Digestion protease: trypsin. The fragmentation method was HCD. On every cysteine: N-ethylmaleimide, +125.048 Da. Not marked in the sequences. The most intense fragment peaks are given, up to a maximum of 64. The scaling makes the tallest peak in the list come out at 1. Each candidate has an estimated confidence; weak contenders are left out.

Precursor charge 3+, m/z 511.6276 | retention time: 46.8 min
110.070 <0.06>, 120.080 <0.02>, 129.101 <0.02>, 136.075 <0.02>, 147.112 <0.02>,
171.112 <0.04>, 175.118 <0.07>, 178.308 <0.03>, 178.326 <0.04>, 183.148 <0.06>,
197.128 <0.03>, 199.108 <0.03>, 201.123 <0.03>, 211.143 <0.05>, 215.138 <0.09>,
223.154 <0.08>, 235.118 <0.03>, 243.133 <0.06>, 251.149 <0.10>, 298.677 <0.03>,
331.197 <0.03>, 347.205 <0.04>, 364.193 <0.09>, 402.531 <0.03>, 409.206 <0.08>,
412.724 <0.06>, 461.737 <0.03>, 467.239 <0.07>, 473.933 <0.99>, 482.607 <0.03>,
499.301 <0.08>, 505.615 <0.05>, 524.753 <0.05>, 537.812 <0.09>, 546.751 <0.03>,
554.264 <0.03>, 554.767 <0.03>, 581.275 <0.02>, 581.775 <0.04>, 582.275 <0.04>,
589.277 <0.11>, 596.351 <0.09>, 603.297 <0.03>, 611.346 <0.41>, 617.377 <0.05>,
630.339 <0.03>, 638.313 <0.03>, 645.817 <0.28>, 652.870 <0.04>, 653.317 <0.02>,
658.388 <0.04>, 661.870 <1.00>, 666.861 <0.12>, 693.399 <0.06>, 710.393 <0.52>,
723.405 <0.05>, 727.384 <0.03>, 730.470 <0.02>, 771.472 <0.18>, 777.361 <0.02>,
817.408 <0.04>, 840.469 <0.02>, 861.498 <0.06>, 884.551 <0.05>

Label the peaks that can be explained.
y1 +R at 175.12, y4 +PVQ at 499.30, y5 +P at 596.35, y5(2+) at 298.68, y6 +P at 693.40, y6(2+) at 347.21, y8 +PA at 861.50, y10(2+) +GR at 537.81, y11(2+) +F at 611.35, y12(2+) +T at 661.87, y13(2+) +P at 710.39, y13(3+) at 473.93, b2 +LP at 211.14, b8 at 840.47, y12-H2O(2+) at 652.87, a2 at 183.15, precursor-H2O(3+) at 505.62, internal PT-CO at 171.11, internal PV at 197.13, internal PT at 199.11, imm F at 120.08

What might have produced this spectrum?
LPTFGRPAPPPVQR
How sure: high
Other candidates: none